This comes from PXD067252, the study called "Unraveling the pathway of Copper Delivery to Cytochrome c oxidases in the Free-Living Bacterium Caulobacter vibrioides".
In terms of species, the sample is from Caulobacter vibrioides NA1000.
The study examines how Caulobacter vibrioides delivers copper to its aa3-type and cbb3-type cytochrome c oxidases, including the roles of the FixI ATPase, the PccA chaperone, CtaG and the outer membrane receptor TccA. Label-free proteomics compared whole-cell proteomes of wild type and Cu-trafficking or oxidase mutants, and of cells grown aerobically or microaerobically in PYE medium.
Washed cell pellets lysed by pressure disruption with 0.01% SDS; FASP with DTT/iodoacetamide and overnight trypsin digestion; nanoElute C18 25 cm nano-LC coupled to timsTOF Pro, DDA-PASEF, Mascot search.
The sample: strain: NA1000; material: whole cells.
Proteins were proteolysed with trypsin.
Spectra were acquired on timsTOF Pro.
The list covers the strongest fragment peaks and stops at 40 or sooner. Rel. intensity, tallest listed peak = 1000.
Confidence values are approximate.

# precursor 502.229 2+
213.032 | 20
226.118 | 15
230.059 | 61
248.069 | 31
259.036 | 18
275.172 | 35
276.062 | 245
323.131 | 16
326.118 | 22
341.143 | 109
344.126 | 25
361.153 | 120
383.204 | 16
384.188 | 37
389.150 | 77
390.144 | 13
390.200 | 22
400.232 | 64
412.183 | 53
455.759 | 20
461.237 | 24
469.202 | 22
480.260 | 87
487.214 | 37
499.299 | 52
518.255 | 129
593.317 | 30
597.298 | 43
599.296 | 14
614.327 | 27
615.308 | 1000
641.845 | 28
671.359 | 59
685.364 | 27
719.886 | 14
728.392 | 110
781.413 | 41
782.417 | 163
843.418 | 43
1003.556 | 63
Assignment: C[Carbamidomethyl]DIPGADAGK
Confidence: 0.99
Lower-ranked matches: none found
Bond coverage: 7 of 9; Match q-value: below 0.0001; Protein's organism: Caulobacter vibrioides; Order not fixed by the main ion series: A8-K10
Matched peaks:
226.118	int(PGA)
248.069	a2
275.172	y3
276.062	b2
341.143	int(PGAD)
361.153	a3
389.150	b3
390.200	y4
412.183	int(PGADA)
461.237	y5
469.202	int(PGADAG)
518.255	y6
597.298	y7-H2O
615.308	y7
728.392	y8
843.418	y9